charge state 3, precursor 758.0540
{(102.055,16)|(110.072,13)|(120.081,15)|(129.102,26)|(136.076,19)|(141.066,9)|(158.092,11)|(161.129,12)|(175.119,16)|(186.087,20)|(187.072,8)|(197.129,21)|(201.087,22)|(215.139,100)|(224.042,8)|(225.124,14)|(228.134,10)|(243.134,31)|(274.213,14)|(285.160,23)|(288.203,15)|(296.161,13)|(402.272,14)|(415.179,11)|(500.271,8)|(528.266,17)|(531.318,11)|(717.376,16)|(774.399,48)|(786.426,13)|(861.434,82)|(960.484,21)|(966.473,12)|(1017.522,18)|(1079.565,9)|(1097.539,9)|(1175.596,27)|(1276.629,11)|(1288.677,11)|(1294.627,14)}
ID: no confident match
Neutral mass: 2271.140 Da

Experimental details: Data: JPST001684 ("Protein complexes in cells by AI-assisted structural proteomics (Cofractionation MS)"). Source organism: Bacillus subtilis subsp. subtilis str. 168. Sample conditions: strain: 168. The protease used was trypsin. Instrument: Q Exactive.